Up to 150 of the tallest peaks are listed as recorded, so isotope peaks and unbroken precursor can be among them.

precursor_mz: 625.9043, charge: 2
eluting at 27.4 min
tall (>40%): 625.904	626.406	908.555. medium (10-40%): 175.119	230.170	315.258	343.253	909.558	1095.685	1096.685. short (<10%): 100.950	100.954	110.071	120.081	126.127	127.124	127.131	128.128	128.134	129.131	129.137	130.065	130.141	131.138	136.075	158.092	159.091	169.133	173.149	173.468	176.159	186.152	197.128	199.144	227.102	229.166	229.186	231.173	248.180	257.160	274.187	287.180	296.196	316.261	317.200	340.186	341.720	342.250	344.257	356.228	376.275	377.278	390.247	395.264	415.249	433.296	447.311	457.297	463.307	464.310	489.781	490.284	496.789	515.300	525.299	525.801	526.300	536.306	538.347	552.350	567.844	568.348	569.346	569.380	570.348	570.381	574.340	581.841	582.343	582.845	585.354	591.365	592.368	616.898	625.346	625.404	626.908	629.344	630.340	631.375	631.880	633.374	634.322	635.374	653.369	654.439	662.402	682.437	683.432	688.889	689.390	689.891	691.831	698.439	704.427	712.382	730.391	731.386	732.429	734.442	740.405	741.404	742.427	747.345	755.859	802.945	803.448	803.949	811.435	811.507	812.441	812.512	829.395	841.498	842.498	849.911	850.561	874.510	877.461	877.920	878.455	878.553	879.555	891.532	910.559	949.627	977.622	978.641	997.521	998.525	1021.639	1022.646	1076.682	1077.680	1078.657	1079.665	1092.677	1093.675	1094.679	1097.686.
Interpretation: [TMT6plex]-LPEIPVVVR
Posterior probability: 0.99
PTMs: a TMT 6/10/11-plex tag on the N-terminus
Molecular formula: C56[13C]4H104N13[15N]O14
Calculated monoisotopic mass: 1249.7961 Da
Error: -1.6 ppm
Source protein: Large ribosomal subunit protein uL15 (CTHT_0067510, G0SGT6)
Protein positions: 133-141
Neutral mass: 1249.794 Da
Order not shown by the fragments: P5-V6
Ions assigned: 625.904 (p^2), 626.406 (p^2 13C), 908.555 (y8), 230.170 (intact tag), 343.253 (b1), 909.558 (y8 13C), 315.258 (a1), 175.119 (y1), 682.437 (b4), 127.124 (reporter ion), 127.131 (reporter ion), 126.127 (reporter ion), 878.553 (b6), 128.134 (reporter ion), 129.137 (reporter ion), 128.128 (reporter ion), 129.131 (reporter ion), 569.346 (b3), 131.138 (reporter ion), 977.622 (b7), 130.141 (reporter ion), 344.257 (b1 13C), 569.380 (y5), 552.350 (y5-17), 879.555 (b6 13C), 296.196 (internal PVV), 626.908 (p^2 13C2), 227.102 (internal PE), 1076.682 (b8), 257.160 (y2-17), 197.128 (internal PV), 340.186 (internal PEI), 356.228 (y3-17), 654.439 (a4), 231.173 (intact tag 13C), 1077.680 (b8 13C), 316.261 (a1 13C), 395.264 (internal PVVV), 635.374 (internal PEIPVV), 891.532 (y8-17), 850.561 (a6), 811.507 (y7), 274.187 (y2), 536.306 (internal PEIPV), 910.559 (y8 13C2), 570.381 (y5 13C), 169.133 (internal PV-28), 812.512 (y7 13C), 158.092 (y1-17), 949.627 (a7), 199.144 (internal VV), 570.348 (b3 13C), 616.898 (p-18^2)

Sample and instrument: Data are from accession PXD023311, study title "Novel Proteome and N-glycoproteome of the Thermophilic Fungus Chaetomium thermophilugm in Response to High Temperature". The sample was obtained from Thermochaetoides thermophila. Experimental condition: strain: CGMCC 3.17990; material: mycelium; medium: CCM medium; time: 3 days growth; temperature: 30, 50 and 55 °C mixed in one TMT set; fraction: 1. Proteins were cut into peptides with trypsin. The instrument in this experiment was Q Exactive Plus; ions were fragmented by HCD.